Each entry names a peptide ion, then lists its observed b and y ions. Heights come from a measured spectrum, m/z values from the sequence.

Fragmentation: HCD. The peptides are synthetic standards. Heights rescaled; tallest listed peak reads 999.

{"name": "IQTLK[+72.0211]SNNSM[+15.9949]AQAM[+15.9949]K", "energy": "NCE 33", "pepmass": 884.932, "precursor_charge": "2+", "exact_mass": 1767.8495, "masses": [242.150, 343.198, 365.185, 294.148, 1113.466, 564.281, 493.244, 798.348, 1026.434, 1313.582, 656.398, 456.282, 147.113], "heights": [999, 732, 350, 300, 240, 220, 155, 120, 108, 100, 92, 89, 84], "label": ["b2", "b3", "y3", "y2", "y10", "y5", "y4", "y7", "y9", "y11", "b5", "b4", "y1"]}

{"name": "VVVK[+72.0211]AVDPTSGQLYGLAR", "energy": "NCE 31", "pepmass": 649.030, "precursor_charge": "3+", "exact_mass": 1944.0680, "masses": [175.119, 579.325, 416.262, 692.409, 199.144, 783.461, 964.521, 877.489, 569.366, 668.434, 246.156, 498.329, 1162.621, 581.814, 298.213, 1065.569, 820.468, 491.284, 880.514, 346.708, 359.240, 392.234, 440.761, 1447.754, 1125.615, 850.467, 1376.717], "heights": [999, 488, 335, 300, 291, 258, 197, 190, 169, 145, 133, 124, 115, 69, 59, 56, 56, 44, 44, 41, 32, 16, 8, 7, 7, 6, 3], "label": ["y1", "y5", "y4", "y6", "b2", "b7", "y9", "y8", "b5", "b6", "y2", "b4", "y11", "y11 2+", "b3", "y10", "y7", "b9 2+", "b8", "y6 2+", "y3", "b7 2+", "b8 2+", "y14", "b11", "b16 2+", "y13"]}

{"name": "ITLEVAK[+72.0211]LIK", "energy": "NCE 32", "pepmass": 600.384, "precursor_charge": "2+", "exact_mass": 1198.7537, "masses": [215.139, 985.629, 872.545, 743.503, 644.434, 1086.677, 147.113, 573.397, 373.281, 260.197, 457.266, 827.487, 328.223, 556.334, 372.255, 1053.655, 940.571, 493.318, 627.371, 527.331], "heights": [999, 895, 757, 637, 496, 432, 331, 205, 138, 124, 96, 87, 34, 32, 29, 18, 14, 13, 13, 5], "label": ["b2", "y8", "y7", "y6", "y5", "y9", "y1", "y4", "y3", "y2", "b4", "b7", "b3", "b5", "y6 2+", "b9", "b8", "y8 2+", "b6", "b9 2+"]}

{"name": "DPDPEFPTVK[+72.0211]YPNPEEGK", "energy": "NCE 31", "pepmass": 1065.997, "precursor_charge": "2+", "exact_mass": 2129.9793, "masses": [770.368, 559.272, 554.209, 701.278, 933.431, 1430.716, 328.114, 213.087, 1232.616, 204.134, 1133.547, 147.113, 333.177, 998.447, 1198.563, 715.862, 1577.785, 1333.663, 789.396, 798.330, 964.433, 1706.827, 567.277, 899.378, 835.391], "heights": [999, 652, 613, 601, 589, 408, 314, 223, 216, 196, 164, 107, 105, 100, 98, 74, 54, 53, 39, 33, 31, 21, 16, 7, 6], "label": ["y7", "y5", "b5", "b6", "y8", "y12", "b3", "b2", "y10", "y2", "y9", "y1", "y3", "b9", "b10", "y12 2+", "y13", "y11", "y13 2+", "b7", "b16 2+", "y14", "y9 2+", "b8", "b14 2+"]}

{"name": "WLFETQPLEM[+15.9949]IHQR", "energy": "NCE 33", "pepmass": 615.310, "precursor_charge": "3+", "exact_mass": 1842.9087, "masses": [1039.535, 520.271, 175.119, 300.171, 440.236, 303.178, 829.398, 553.320, 700.356, 942.483, 1167.594, 1268.642, 772.880, 902.441, 471.745, 699.346, 447.239], "heights": [999, 417, 349, 271, 217, 192, 180, 100, 94, 94, 68, 60, 59, 50, 41, 37, 28], "label": ["y8", "y8 2+", "y1", "b2", "y3", "y2", "y6", "y4", "y5", "y7", "y9", "y10", "y12 2+", "b7", "y7 2+", "y11 2+", "b3"]}

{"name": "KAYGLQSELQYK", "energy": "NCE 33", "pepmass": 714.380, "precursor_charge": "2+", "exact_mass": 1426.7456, "masses": [877.441, 990.525, 420.224, 147.113, 533.308, 551.319, 200.139, 438.235, 439.224, 310.176], "heights": [999, 316, 54, 36, 33, 29, 20, 10, 6, 6], "label": ["b8", "b9", "b4", "y1", "b5", "y4", "b2", "y3", "b8 2+", "y2"]}

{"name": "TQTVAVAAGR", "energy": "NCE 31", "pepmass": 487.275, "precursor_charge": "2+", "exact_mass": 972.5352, "masses": [175.119, 744.436, 544.320, 230.114, 643.389, 473.283, 374.215, 331.161, 232.140, 671.372, 742.409], "heights": [999, 957, 553, 525, 350, 278, 251, 159, 74, 61, 16], "label": ["y1", "y8", "y6", "b2", "y7", "y5", "y4", "b3", "y2", "b7", "b8"]}

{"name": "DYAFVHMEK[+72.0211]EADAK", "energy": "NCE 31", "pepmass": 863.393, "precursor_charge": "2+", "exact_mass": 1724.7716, "masses": [350.135, 218.150, 279.098, 1130.515, 147.113, 733.330, 993.456, 565.761, 497.203, 497.210, 1229.583, 862.415, 333.177, 1508.636, 615.295, 404.214, 724.348, 533.257, 1376.651, 1322.572, 805.880, 597.268, 1447.689, 1193.530, 688.829, 1579.673, 596.271, 1393.609, 661.790, 790.340], "heights": [999, 913, 726, 633, 383, 375, 349, 341, 288, 288, 249, 176, 165, 142, 139, 131, 124, 107, 97, 75, 74, 67, 67, 62, 59, 52, 51, 21, 14, 12], "label": ["b3", "y2", "b2", "y9", "y1", "b6", "y8", "y9 2+", "b4", "b8 2+", "y10", "y7", "y3", "b12", "y10 2+", "y4", "y12 2+", "y5", "y11", "b10", "y13 2+", "b9 2+", "y12", "b9", "y11 2+", "b13", "b5", "b11", "b10 2+", "b13 2+"]}

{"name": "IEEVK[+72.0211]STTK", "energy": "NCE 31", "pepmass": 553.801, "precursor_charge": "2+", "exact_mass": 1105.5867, "masses": [864.467, 243.134, 993.510, 436.240, 636.356, 735.425, 372.177, 349.208, 147.113, 248.160, 471.245, 368.216, 318.682, 497.259, 960.488, 671.361, 432.737, 859.441], "heights": [999, 839, 581, 405, 392, 346, 193, 112, 86, 60, 49, 41, 26, 15, 15, 6, 3, 2], "label": ["y7", "b2", "y8", "y4", "y5", "y6", "b3", "y3", "y1", "y2", "b4", "y6 2+", "y5 2+", "y8 2+", "b8", "b5", "y7 2+", "b7"]}

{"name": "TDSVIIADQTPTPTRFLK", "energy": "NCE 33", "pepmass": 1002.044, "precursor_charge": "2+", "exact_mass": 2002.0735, "masses": [147.113, 1303.700, 407.265, 700.388, 217.082, 1440.722, 260.197, 563.366, 516.266, 1044.521, 629.350, 744.414], "heights": [999, 948, 310, 220, 213, 202, 194, 96, 89, 67, 58, 54], "label": ["y1", "y11", "y3", "b7", "b2", "b14", "y2", "y4", "b5", "b10", "b6", "y13 2+"]}